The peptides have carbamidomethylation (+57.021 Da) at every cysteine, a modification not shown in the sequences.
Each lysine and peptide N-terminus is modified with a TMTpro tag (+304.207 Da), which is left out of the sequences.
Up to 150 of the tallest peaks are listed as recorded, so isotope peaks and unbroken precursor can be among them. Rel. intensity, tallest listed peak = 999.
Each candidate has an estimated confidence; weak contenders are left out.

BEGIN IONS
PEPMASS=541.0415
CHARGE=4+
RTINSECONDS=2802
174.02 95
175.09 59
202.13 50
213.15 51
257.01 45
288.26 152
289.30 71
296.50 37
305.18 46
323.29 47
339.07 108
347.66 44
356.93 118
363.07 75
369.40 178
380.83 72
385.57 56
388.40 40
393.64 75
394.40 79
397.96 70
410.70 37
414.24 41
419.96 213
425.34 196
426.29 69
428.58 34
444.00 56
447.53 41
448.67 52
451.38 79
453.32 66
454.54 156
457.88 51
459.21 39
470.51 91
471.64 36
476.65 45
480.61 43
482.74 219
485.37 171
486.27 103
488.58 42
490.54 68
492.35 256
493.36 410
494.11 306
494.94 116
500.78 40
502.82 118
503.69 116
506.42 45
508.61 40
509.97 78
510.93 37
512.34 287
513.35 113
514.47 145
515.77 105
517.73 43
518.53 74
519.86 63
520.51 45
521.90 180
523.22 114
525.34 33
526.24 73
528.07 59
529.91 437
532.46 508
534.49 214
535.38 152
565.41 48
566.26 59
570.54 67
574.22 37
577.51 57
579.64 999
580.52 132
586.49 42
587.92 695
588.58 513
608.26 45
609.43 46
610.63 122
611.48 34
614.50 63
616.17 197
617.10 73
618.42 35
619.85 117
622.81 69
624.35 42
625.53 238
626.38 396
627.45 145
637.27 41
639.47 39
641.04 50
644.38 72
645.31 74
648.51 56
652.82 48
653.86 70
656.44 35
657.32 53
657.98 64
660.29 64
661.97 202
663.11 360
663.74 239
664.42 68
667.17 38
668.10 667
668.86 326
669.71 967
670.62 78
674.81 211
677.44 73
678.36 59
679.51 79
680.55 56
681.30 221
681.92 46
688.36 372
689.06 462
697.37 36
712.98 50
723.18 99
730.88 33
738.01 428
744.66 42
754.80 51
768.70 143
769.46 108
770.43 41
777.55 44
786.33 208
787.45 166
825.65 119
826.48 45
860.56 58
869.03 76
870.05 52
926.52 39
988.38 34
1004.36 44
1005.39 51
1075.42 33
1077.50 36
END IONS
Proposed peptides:
- KTFTAW[Dioxidation]CNSHLR (0.90)
Mods: dioxidation on W6
Chemical formula: C83[13C]14H151N23[15N]4O26S
Mass error: -1.2 ppm
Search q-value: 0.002
Neutral mass: 2160.137 Da
Order not fixed by the main ion series: L11-R12
Matched peaks:
579.64 → b5(2+)
588.58 → y9(2+)
493.36 → b3(2+)
626.38 → y5
688.36 → b6(2+)
512.34 → y4
625.53 → b10(3+)
419.96 → b2(2+)
786.33 → y6
425.34 → y3
369.40 → b1(2+)
288.26 → y2
627.45 → y5 isotope
768.70 → b7(2+)
825.65 → b8(2+)
502.82 → y7(2+)
513.35 → y4 isotope
426.29 → y3 isotope
1075.42 → y8

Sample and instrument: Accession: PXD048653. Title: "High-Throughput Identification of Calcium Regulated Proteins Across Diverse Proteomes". The sample was taken from Homo sapiens. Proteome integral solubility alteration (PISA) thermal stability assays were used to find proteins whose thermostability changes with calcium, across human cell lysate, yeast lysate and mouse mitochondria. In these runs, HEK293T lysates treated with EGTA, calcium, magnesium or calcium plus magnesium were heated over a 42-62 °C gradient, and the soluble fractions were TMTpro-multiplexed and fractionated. The sample: strain: HEK293T; material: cell lysate, soluble fraction after heating; treatment: thermal gradient 42-62 °C (PISA); fraction: 3. Enzymatic digestion was performed using trypsin. The spectra come from Orbitrap Eclipse, and fragmentation was by CID. Low-resolution MS/MS; allow 0.5 m/z on fragment masses.